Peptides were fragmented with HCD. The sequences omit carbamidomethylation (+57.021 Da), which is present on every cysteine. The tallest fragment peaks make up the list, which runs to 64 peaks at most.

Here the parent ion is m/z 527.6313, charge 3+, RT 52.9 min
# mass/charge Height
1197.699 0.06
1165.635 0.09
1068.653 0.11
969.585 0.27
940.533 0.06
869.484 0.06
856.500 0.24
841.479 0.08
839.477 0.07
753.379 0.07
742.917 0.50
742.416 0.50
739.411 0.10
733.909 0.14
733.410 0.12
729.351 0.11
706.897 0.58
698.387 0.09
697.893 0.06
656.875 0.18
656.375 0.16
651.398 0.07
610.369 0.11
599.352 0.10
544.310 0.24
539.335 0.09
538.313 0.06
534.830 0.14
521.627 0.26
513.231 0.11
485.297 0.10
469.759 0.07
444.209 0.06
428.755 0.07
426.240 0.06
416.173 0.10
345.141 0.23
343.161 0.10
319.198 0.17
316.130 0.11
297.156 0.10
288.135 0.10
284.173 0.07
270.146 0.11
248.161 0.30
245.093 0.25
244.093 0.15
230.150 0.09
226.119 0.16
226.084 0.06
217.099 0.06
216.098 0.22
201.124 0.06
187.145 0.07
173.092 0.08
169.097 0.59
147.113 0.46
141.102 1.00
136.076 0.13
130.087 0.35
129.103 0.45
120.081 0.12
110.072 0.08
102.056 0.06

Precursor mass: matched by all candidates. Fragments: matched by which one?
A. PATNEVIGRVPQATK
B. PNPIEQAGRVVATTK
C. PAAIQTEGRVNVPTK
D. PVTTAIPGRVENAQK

(A)
Matched fragment ions of the b and y series: 19 for A, 3 for B, 5 for C and 2 for D.

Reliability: firm
Labelled peaks: immonium E 102.056, y1-H2O 129.103, y1-NH3 130.087, a2 141.102, y1 147.113, b2 169.097, int AT 173.092, int TN 216.098, int TN isotope 217.099, int NE-H2O 226.084, int PQ 226.119, y2-H2O 230.150, int NE 244.093, y2 248.161, b3 270.146, int PQA 297.156, y3 319.198, int NEV 343.161, int TNE 345.141, y8++ 428.755, int TNEV 444.209, b9++ 469.759, y9++ 485.297, b5 513.231, p-H2O+++ 521.627, y10++ 534.830, y5 544.310, y11++ 599.352, y12++ 656.375, y12++ isotope 656.875, y13-H2O++ 697.893, y13-NH3++ 698.387, y13++ 706.897, y14-H2O++ 733.410, y14-NH3++ 733.909, y14++ 742.416, y14++ isotope 742.917, y8-NH3 839.477, y8 856.500, y9 969.585, y10 1068.653, y11 1197.699